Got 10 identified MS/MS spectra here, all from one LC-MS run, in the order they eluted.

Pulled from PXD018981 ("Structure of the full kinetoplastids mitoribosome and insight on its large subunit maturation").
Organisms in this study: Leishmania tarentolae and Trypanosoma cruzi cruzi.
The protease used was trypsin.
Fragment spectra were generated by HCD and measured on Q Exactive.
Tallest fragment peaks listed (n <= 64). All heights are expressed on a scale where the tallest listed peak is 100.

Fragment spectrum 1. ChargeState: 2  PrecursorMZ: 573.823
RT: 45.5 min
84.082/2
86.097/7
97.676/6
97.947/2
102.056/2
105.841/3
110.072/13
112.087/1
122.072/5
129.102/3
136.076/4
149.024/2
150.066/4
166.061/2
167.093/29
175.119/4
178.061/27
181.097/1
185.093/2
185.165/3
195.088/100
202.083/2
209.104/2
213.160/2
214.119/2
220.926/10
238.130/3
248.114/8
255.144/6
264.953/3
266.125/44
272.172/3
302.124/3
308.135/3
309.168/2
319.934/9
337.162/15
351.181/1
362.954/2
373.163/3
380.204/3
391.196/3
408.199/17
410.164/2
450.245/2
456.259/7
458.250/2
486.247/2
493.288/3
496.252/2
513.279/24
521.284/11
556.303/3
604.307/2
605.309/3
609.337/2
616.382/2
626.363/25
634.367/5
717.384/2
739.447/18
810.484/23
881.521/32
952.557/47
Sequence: GHAAAILGPSPR
Match confidence: 0.99
Molecular formula: C50H83N17O14
Theoretical neutral mass: 1145.6305 Da
Peak labels:
86.097	imm. L/I
110.072	imm. H
112.087	imm. R-NH3
167.093	a2
175.119	y1
185.093	internal PS
195.088	b2
209.104	internal HA
214.119	internal AAA
238.130	a3
248.114	b3-H2O
255.144	y2-NH3
266.125	b3
272.172	y2
309.168	a4
337.162	b4
380.204	a5
408.199	b5
456.259	y4
493.288	a6
496.252	y5-NH3
513.279	y5
521.284	b6
609.337	y6-NH3
626.363	y6
634.367	b7
739.447	y7
810.484	y8
881.521	y9
952.557	y10

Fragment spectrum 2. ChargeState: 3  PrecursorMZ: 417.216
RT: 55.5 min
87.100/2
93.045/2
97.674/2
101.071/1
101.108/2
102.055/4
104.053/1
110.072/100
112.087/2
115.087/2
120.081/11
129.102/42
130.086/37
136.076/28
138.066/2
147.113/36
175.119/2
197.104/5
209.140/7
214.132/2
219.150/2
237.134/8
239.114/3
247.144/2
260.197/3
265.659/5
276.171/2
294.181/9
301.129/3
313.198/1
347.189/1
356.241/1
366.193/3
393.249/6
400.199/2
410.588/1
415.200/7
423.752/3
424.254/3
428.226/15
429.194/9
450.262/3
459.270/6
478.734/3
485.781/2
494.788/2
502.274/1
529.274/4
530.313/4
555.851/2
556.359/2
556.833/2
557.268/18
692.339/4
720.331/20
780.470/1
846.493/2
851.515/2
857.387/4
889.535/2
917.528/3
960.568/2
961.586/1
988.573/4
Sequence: GRVDEYHVFK
Match confidence: 0.99
Molecular formula: C57H84N16O16
Theoretical neutral mass: 1248.6251 Da
Peak labels:
101.108	imm. K
102.055	imm. E
110.072	imm. H
112.087	imm. R-NH3
120.081	imm. F
129.102	y1-H2O
130.086	y1-NH3
136.076	imm. Y
147.113	y1
197.104	b2-NH3
209.140	internal HV-CO
214.132	b2
219.150	internal VF-CO
237.134	internal HV
247.144	internal VF
265.659	y4++
276.171	y2-H2O
294.181	y2
301.129	internal YH
313.198	b3
347.189	y5++
393.249	y3
400.199	internal YHV
428.226	b4
429.194	b7++
478.734	b8++
529.274	a5
530.313	y4
557.268	b5
692.339	a6
720.331	b6
857.387	b7

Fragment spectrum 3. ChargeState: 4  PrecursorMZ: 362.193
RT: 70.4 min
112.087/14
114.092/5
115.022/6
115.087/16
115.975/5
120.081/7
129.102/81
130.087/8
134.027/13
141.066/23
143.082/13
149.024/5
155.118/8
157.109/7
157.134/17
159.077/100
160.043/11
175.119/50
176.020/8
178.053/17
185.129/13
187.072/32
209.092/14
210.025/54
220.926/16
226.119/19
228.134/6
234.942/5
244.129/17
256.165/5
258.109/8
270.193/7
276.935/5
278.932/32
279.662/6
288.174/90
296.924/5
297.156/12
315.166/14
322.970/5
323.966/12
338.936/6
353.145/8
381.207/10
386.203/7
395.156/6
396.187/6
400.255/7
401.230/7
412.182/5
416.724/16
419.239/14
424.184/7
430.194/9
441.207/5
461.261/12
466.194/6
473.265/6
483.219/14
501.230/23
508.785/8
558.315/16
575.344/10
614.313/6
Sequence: DADKALAADPFRR
Match confidence: 0.99
Molecular formula: C62H100N20O20
Theoretical neutral mass: 1444.7423 Da
Peak labels:
112.087	imm. R-NH3
115.087	internal AA-CO
120.081	imm. F
143.082	internal AA
157.109	y1-H2O
157.134	internal AL-CO
159.077	a2
175.119	y1
185.129	internal AL
187.072	b2
244.129	internal DK
256.165	internal ALA
258.109	internal AAD
279.662	y4-NH3++
288.174	y4++
315.166	internal ADK
381.207	y6++
386.203	internal ADKA
401.230	internal PFR
412.182	b4-H2O
416.724	y7++
430.194	b4
461.261	y3-NH3
473.265	y8++
483.219	b5-H2O
501.230	b5
508.785	y9++
558.315	y4-NH3
575.344	y4
614.313	b6

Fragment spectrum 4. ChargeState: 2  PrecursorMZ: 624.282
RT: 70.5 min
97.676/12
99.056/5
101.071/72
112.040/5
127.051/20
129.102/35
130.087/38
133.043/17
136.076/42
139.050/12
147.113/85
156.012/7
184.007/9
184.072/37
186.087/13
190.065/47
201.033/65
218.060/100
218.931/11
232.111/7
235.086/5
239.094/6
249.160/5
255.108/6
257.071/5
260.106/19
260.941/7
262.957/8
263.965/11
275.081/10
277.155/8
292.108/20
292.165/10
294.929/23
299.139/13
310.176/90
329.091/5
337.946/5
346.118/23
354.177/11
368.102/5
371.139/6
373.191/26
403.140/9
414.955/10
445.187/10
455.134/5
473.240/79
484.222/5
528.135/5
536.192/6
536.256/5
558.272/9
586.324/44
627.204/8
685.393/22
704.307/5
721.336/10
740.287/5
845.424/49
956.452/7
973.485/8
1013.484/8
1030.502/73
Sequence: GC(+57.02)GQC(+57.02)VLYYK
Match confidence: 0.99
Molecular formula: C54H82N14O16S2
Theoretical neutral mass: 1246.5475 Da
Peak labels:
101.071	imm. Q
129.102	y1-H2O
130.087	y1-NH3
133.043	imm. C(cam)
136.076	imm. Y
147.113	y1
186.087	internal GQ
190.065	a2
218.060	b2
232.111	internal C(+57.02)V-CO
249.160	internal LY-CO
257.071	b3-H2O
260.106	internal C(+57.02)V
275.081	b3
277.155	internal LY
292.165	y2-H2O
310.176	y2
346.118	internal C(+57.02)GQ
373.191	internal C(+57.02)VL
403.140	b4
445.187	internal GQC(+57.02)V
473.240	y3
536.256	internal C(+57.02)VLY
586.324	y4
685.393	y5
845.424	y6
956.452	y7-NH3
973.485	y7
1013.484	y8-NH3
1030.502	y8

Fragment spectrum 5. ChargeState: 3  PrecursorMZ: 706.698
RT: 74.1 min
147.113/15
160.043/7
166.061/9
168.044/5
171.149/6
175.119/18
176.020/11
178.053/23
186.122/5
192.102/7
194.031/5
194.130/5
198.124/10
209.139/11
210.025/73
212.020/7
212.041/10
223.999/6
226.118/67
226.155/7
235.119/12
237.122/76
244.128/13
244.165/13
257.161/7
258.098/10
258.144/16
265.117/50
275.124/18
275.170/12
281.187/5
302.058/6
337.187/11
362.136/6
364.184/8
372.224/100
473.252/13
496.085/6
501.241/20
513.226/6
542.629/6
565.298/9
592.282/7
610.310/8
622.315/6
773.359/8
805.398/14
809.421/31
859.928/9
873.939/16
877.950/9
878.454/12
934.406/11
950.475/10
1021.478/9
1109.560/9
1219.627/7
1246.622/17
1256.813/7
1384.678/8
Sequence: TYVHHNATWRPVFHPQK
Match confidence: 0.90
Molecular formula: C99H140N30O23
Theoretical neutral mass: 2117.0708 Da
Peak labels:
147.113	y1
237.122	a2
257.161	y2-H2O
258.144	y2-NH3
265.117	b2
275.170	y2
364.184	b3
372.224	y3
473.252	a4
501.241	b4
805.398	b13++
809.421	y13++
873.939	b14++
877.950	y14++
878.454	y14++ M+1

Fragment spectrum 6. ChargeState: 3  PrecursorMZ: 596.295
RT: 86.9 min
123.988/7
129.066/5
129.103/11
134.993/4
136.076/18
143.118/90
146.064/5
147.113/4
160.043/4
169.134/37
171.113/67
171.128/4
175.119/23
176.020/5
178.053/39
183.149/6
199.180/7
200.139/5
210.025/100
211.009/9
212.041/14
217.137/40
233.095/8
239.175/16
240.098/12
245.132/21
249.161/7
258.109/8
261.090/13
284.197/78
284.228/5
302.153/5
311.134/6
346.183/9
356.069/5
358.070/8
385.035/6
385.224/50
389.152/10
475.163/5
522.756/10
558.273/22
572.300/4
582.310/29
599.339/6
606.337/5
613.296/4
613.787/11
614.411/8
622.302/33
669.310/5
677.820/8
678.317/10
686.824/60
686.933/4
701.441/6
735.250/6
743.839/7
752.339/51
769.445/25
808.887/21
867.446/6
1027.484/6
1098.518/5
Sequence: GLLMEQAC(+57.02)DGIPRGNR
Match confidence: 0.99
Molecular formula: C72H123N25O24S2
Theoretical neutral mass: 1785.8614 Da
Peak labels:
143.118	a2
171.113	b2
175.119	y1
217.137	internal LM-CO
233.095	internal ME-CO
240.098	internal EQ-H2O
245.132	internal LM
258.109	internal EQ
261.090	internal ME
284.197	b3
346.183	y3
385.224	y7++
389.152	internal MEQ
475.163	internal QAC(+57.02)D
522.756	y9++
558.273	y10++
582.310	y5-NH3
599.339	y5
613.296	y11-H2O++
613.787	y11-NH3++
622.302	y11++
677.820	y12-H2O++
678.317	y12-H2O++ M+1
686.824	y12++
752.339	y13++
769.445	y7
808.887	y14++
867.446	y8-NH3
1027.484	y9-NH3
1098.518	y10-NH3

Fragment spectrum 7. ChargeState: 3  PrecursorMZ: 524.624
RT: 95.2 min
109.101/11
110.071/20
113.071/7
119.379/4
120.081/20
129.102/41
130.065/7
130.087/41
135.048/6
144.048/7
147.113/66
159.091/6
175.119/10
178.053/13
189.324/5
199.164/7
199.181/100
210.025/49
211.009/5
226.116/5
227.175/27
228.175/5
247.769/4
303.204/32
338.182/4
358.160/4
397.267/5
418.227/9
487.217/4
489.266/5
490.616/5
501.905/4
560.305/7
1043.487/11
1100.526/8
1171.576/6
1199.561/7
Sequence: LLTNDRWLAADGVK
Match confidence: 0.90
Molecular formula: C70H114N20O21
Theoretical neutral mass: 1570.8467 Da
Peak labels:
129.102	y1-H2O
130.087	y1-NH3
147.113	y1
159.091	imm. W
199.181	a2
227.175	b2
303.204	y3
418.227	y4
489.266	y5
560.305	y6

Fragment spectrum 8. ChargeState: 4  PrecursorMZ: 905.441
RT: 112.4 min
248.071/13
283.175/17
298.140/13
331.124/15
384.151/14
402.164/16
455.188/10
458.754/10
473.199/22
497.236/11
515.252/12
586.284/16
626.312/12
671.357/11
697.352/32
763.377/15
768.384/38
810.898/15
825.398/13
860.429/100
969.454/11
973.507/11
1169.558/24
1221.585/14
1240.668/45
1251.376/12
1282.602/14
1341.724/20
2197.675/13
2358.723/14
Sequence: LSDGAAAPGKADDIAGTQSC(+57.02)IYDTPGLLPHWHQR
Match confidence: 0.90
Molecular formula: C157H240N46O51S
Theoretical neutral mass: 3617.7321 Da
Peak labels:
248.071	internal SC(+57.02)
283.175	internal PGK
298.140	b3-H2O
331.124	internal SDGA
497.236	b6-H2O
515.252	b6
586.284	b7
626.312	y4
671.357	y11++
763.377	y5
860.429	y6
973.507	y7
1169.558	b13
1240.668	y10
1282.602	b14
1341.724	y11

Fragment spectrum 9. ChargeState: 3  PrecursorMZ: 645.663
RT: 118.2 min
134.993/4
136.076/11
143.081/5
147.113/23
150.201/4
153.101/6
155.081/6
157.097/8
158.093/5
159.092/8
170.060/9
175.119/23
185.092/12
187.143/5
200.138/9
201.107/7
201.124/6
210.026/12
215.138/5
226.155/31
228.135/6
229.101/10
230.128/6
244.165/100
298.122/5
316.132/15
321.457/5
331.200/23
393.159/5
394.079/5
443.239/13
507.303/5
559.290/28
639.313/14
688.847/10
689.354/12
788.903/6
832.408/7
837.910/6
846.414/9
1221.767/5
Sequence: RRWALSDNFMVPMSPK
Match confidence: 0.90
Molecular formula: C86H135N25O22S2
Theoretical neutral mass: 1933.9655 Da
Peak labels:
147.113	y1
157.097	y3-H2O++
159.092	imm. W
185.092	internal SP
201.107	internal PM-CO
201.124	internal LS
226.155	y2-H2O
229.101	internal PM
244.165	y2
298.122	internal PMS-H2O
316.132	internal PMS
331.200	y3
393.159	internal NFM
443.239	b7++
559.290	y5
639.313	b10++
688.847	b11++
689.354	b11++ M+1
846.414	b14++

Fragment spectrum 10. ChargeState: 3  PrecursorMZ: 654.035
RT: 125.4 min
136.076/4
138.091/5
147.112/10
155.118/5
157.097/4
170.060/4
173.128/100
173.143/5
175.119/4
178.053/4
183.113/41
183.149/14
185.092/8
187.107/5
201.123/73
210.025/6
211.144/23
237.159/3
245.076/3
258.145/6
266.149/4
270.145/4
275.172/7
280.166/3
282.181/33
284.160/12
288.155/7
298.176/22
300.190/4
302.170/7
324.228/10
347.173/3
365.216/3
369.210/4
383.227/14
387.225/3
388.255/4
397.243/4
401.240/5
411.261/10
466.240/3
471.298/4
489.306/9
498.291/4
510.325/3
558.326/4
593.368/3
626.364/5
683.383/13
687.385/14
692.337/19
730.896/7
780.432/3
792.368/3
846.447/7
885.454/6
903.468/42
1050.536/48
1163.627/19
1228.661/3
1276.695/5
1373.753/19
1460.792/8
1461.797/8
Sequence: VTVTVSPLLFGYGHTLQK
Match confidence: 0.99
Molecular formula: C92H146N22O25
Theoretical neutral mass: 1959.0829 Da
Peak labels:
136.076	imm. Y
138.091	y2++
147.112	y1
157.097	internal SP-CO
173.128	a2
183.113	b2-H2O
183.149	internal PL-CO
185.092	internal SP
187.107	internal VS
201.123	b2
211.144	internal PL
258.145	y2-NH3
266.149	internal VSP-H2O
270.145	internal TVS-H2O
275.172	y2
280.166	internal SPL-H2O
282.181	b3-H2O
284.160	internal VSP
288.155	internal TVS
298.176	internal SPL
300.190	b3
302.170	internal TVT
324.228	internal PLL
383.227	b4-H2O
387.225	internal VTVS
388.255	y3
397.243	internal VSPL
401.240	b4
411.261	internal SPLL
471.298	y4-H2O
489.306	y4
626.364	y5
683.383	y6
687.385	y12++
730.896	y13++
780.432	y14++
846.447	y7
885.454	y8-H2O
903.468	y8
1050.536	y9
1163.627	y10
1276.695	y11
1373.753	y12
1460.792	y13
1461.797	y13 M+1